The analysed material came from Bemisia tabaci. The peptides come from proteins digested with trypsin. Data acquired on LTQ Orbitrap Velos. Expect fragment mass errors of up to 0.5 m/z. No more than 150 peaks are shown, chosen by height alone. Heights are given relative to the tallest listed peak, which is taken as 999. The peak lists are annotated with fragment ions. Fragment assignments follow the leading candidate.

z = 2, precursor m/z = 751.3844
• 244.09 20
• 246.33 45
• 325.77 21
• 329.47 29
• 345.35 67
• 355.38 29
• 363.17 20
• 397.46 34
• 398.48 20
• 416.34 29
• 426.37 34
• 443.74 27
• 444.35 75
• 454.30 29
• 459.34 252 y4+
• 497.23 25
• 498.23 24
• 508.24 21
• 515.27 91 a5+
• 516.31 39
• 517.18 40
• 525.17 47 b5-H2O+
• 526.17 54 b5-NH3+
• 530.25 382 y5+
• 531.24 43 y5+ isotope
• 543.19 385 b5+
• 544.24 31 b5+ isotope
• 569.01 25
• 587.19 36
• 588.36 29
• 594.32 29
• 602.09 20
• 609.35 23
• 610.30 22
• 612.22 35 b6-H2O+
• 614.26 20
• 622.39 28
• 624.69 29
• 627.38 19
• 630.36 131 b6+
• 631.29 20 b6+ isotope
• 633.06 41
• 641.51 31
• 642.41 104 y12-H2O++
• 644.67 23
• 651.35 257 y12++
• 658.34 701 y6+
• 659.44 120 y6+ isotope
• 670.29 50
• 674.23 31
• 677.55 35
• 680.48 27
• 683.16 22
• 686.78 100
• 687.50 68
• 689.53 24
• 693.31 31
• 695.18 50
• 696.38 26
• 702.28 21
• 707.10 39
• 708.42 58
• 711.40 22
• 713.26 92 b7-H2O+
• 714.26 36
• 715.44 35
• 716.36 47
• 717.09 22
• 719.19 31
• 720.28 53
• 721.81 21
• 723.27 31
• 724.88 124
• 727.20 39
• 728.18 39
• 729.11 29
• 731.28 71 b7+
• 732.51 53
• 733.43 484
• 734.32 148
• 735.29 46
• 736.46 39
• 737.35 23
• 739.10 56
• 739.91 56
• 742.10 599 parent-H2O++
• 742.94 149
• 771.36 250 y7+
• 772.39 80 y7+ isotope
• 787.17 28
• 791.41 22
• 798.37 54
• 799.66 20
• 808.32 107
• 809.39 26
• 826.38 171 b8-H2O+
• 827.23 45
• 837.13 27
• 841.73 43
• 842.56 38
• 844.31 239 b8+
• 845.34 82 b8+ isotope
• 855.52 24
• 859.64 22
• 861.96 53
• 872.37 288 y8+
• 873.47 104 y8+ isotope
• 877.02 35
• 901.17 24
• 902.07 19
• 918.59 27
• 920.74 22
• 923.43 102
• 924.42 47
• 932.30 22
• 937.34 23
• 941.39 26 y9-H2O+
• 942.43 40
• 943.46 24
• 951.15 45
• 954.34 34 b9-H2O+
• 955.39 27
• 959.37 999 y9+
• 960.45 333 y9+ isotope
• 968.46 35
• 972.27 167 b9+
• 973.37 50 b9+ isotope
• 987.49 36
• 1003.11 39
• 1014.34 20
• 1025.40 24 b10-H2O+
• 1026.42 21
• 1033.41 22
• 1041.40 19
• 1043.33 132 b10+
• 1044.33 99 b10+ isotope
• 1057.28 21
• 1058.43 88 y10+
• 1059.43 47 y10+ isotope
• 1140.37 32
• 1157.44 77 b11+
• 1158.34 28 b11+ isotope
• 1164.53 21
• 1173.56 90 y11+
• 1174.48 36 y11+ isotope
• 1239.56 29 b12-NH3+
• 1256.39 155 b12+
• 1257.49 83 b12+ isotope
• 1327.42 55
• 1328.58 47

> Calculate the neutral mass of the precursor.
Neutral mass = 2 × (m/z − 1.00728) = 1500.754 Da.

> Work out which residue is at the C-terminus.
R, arginine.

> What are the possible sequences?
AEQDVSTLQANVAR
Match probability: 0.99

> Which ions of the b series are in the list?
b5, b6, b7, b8, b9, b10, b11 and b12.

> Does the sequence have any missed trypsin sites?
None.